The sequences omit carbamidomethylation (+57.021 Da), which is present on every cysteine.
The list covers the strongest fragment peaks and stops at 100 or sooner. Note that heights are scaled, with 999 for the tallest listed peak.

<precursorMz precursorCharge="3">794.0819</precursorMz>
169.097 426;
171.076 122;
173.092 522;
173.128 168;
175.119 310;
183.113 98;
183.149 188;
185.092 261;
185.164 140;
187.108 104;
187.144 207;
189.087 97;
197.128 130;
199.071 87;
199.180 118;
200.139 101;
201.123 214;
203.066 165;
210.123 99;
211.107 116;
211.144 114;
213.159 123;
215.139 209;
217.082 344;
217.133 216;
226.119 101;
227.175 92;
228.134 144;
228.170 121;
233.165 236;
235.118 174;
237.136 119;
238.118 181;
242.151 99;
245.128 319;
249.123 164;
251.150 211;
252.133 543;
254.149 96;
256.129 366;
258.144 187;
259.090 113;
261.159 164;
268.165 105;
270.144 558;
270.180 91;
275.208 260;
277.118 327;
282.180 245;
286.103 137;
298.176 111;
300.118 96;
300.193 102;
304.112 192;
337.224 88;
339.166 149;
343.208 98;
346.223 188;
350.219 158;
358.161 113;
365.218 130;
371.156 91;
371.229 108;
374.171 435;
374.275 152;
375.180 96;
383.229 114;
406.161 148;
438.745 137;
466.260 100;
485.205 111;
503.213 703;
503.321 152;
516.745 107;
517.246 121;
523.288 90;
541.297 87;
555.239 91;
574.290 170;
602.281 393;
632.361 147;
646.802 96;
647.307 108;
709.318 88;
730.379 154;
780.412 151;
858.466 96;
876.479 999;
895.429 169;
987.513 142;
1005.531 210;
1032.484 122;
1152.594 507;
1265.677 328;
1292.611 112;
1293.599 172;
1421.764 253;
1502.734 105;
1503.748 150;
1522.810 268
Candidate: ATTDSPATLTGVIFEPFEEVKK
Estimated probability: 99%
Calculated monoisotopic mass: 2379.2210 Da
Error: +1.2 ppm
Bond coverage: 11 of 21
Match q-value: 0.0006
Neutral mass: 2379.224 Da
Peak assignments: 173.092: b2, 252.133: internal PAT-H2O, 256.129: b3-H2O, 258.144: internal TGV, 270.144: internal PAT, 270.180: internal GVI, 275.208: y2, 286.103: internal TDS-H2O, 300.118: internal DSP, 304.112: internal TDS, 358.161: internal EEV, 371.156: b4-H2O, 371.229: internal LTGV, 374.171: internal FEP, 374.275: y3, 383.229: internal PATL, 406.161: internal FEE, 438.745: y7++, 503.213: internal EPFE, 503.321: y4, 541.297: internal PATLTG, 555.239: b6-H2O, 602.281: internal PFEEV, 632.361: y5, 730.379: internal PFEEVK, 858.466: y7-H2O, 876.479: y7, 987.513: y8-H2O, 1005.531: y8, 1152.594: y9, 1265.677: y10, 1421.764: y12, 1522.810: y13

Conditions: The sample was digested using trypsin. The fragments were produced by HCD.